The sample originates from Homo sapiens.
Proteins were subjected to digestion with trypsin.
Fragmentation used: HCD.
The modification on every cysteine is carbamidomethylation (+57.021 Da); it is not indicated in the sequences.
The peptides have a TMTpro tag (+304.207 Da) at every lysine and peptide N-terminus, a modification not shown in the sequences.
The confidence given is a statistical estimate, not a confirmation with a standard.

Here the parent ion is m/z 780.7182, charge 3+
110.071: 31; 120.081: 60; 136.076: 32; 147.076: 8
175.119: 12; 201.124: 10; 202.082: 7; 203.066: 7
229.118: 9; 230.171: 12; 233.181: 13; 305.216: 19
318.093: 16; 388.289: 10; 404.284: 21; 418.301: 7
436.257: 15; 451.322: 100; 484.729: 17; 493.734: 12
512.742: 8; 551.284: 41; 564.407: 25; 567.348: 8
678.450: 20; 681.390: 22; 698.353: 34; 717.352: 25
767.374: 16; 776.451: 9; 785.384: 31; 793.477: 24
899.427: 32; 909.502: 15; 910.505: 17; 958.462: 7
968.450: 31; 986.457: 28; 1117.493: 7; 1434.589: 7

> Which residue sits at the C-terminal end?
K = lysine.

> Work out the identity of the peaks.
{"451.322": "y1 +K", "564.407": "y2 +L", "678.450": "y3 +N", "793.477": "y4 +D", "436.257": "b1 +M", "551.284": "b2 +D", "698.353": "b3 +F", "785.384": "b4 +S", "899.427": "b5 +N", "986.457": "b6 +S", "1117.493": "b7 +M", "1434.589": "b10 +SDD", "776.451": "y4-NH3", "767.374": "b4-H2O", "968.450": "b6-H2O", "958.462": "a6", "201.124": "DL-CO internal", "202.082": "SN internal", "203.066": "SD internal", "229.118": "DL internal", "318.093": "SDD internal", "120.081": "F immonium", "305.216": "whole tag"}

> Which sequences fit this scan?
{"MDFSNSMSDDLDNLK": "99%"}

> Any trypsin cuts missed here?
Zero.

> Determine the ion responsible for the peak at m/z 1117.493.
Peak at m/z 1117.493, assigned b7: the first 7 residues (MDFSNSM), charge 1+.

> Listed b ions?
b1, b2, b3, b4, b5, b6, b7 and b10.

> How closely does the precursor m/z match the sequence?
We calculate m/z 780.7163, so the error is +2.4 ppm.